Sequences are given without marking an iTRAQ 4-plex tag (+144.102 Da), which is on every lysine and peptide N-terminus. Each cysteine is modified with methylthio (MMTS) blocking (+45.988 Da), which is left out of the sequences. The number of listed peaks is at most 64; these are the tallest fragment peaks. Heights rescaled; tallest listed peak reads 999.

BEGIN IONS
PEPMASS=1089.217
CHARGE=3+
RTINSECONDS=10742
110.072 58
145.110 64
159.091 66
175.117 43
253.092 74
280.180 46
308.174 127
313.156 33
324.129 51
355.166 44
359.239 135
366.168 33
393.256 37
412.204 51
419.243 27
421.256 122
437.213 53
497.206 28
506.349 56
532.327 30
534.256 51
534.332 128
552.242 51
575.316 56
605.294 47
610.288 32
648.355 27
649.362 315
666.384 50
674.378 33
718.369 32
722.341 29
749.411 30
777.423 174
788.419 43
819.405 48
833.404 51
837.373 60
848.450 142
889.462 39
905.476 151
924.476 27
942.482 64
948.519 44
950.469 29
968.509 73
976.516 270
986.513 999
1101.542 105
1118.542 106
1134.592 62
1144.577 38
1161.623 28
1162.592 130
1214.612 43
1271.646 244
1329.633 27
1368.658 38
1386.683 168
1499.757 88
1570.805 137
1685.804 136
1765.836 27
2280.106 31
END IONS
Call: YLLDQAGAWPALHDALDGLDPTNVTDLAR (99%)
PTMs: only the fixed ones | Calculated mass: 3264.6537 Da | Matched intensity: 80% | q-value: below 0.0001 | Protein match: Phosphoenolpyruvate synthase (DN052_00360, A0A2W1KGQ2) | Location: 54-82 | Protein's organism: Acidithiobacillus ferrooxidans | Observed mass: 3264.629 Da
Peak labels: {"175.117": "y1", "359.239": "y3", "575.316": "y5", "674.378": "y6", "788.419": "y7", "889.462": "y8", "986.513": "y9", "1101.542": "y10", "1214.612": "y11", "1271.646": "y12", "1386.683": "y13", "1499.757": "y14", "1570.805": "y15", "1685.804": "y16", "968.509": "y18^2+", "308.174": "b1", "421.256": "b2", "534.332": "b3", "649.362": "b4", "777.423": "b5", "848.450": "b6", "905.476": "b7", "976.516": "b8", "1162.592": "b9", "2280.106": "b20", "1368.658": "y13-18", "1144.577": "b9-18", "280.180": "a1", "393.256": "a2", "506.349": "a3", "948.519": "a8", "1134.592": "a9", "253.092": "internal HD", "324.129": "internal HDA", "437.213": "internal ALHD", "110.072": "imm H", "159.091": "imm W"}

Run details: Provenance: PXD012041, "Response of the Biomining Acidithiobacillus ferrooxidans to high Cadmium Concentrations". Sampled organism(s): Acidithiobacillus ferrooxidans ATCC 53993. The study asks how the biomining acidophile Acidithiobacillus ferrooxidans ATCC 53993 copes with high cadmium concentrations. Cells grown without cadmium, cells adapted to 100 mM CdSO4 and cells given a 60 min shock in 75 mM CdSO4 were compared by iTRAQ 4-plex quantitative proteomics. The three labelled samples were pooled into one mix, which was injected three times as technical replicates. Sample conditions: strain: ATCC 53993; material: cells; itraq mix: control (114), adapted to 100 mM CdSO4 (115), 60 min shock in 75 mM CdSO4 (116). The peptides result from digestion with trypsin. Instrument | TripleTOF 5600.